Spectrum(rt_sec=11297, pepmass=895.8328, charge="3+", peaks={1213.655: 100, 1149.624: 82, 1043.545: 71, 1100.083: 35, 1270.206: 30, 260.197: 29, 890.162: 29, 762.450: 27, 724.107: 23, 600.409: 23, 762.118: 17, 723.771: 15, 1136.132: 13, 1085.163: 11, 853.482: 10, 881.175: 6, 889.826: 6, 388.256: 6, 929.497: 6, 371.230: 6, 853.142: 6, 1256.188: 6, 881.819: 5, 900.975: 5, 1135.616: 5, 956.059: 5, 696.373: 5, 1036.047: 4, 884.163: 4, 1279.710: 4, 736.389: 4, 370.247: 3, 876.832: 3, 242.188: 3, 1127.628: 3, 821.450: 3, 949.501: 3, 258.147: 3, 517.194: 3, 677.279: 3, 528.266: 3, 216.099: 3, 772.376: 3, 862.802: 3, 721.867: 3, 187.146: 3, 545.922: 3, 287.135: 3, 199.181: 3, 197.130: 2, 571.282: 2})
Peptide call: GAGTDDSTLVRIVVTRSEIDLVQIK 0.90
Chemical formula: C115H201N33O40
Theoretical neutral mass: 2684.4709 Da
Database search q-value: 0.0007
Source protein: Annexin A7 (Anxa7, Q07076)
Protein positions: 406-430
Neutral mass: 2684.477 Da
Order taken from the database: G3-T4, S7-R16, S17-E18, I19-D20
Labelled peaks: 242.19 -> y2-H2O; 260.20 -> y2; 287.14 -> b4; 370.25 -> y3-H2O; 371.23 -> y3-NH3; 388.26 -> y3; 517.19 -> b6; 528.27 -> b11-H2O++; 600.41 -> y5; 821.45 -> b16++; 853.14 -> y23+++; 853.48 -> y23+++ isotope; 876.83 -> y24+++; 889.83 -> p-H2O+++; 890.16 -> p-NH3+++; 929.50 -> b18++; 1043.55 -> b20++; 1085.16 -> y19++; 1100.08 -> b21++; 1149.62 -> b22++; 1213.66 -> b23++; 1270.21 -> b24++

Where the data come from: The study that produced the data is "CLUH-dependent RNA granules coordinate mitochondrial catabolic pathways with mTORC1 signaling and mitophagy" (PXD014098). The biological material was derived from Mus musculus. The enzyme used for digestion was trypsin. The peptide ions were fragmented by HCD; the mass spectrometer was Q Exactive.